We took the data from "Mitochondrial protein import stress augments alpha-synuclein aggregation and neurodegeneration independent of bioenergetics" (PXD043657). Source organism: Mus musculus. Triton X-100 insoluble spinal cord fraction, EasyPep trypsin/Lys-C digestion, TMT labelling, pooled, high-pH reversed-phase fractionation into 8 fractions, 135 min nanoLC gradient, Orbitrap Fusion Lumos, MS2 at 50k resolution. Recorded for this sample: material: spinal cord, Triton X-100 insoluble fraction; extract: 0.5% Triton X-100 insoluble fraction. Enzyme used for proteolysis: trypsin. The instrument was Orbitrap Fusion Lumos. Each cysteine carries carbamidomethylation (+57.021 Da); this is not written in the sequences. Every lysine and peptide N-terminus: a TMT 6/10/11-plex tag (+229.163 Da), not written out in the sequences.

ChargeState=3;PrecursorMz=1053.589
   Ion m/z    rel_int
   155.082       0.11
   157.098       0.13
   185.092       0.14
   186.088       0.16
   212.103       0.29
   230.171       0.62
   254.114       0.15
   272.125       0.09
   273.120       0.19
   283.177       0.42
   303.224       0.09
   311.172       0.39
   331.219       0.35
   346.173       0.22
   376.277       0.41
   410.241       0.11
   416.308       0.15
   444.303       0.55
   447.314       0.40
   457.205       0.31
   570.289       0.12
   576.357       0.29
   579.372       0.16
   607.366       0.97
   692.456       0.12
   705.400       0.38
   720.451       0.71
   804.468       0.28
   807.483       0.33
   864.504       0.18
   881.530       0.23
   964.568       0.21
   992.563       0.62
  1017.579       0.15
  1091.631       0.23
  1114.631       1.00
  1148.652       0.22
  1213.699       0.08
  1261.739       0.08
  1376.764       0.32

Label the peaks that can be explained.
376.28 y(1)
447.31 y(2)
576.36 y(3)
705.40 y(4)
804.47 y(5)
1017.58 y(8)
1114.63 y(9)
1213.70 y(10)
331.22 b(1)
444.30 b(2)
607.37 b(3)
720.45 b(4)
807.48 b(5)
864.50 b(6)
992.56 b(7)
1091.63 b(8)
1148.65 b(9)
1261.74 b(10)
1376.76 b(11)
303.22 a(1)
416.31 a(2)
579.37 a(3)
692.46 a(4)
964.57 a(7)
155.08 int(PG)
157.10 int(VG)
185.09 int(PS)
186.09 int(GQ)
212.10 int(PGG)
254.11 int(PSS-H2O)
272.13 int(PSS)
273.12 int(SGQ)
311.17 int(VPGG)
410.24 int(PGGVV)
457.21 int(PSSGQ)
570.29 int(PSSGQL)
230.17 intact tag

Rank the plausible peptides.
TIYISGQVGLDPSSGQLVPGGVVEEAK
Confidence in the match: 99%
Other candidates: none found

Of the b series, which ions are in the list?
b1, b2, b3, b4, b5, b6, b7, b8, b9, b10 and b11.

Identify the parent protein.
2-iminobutanoate/2-iminopropanoate deaminase (Rida, P52760), residues 30 to 56.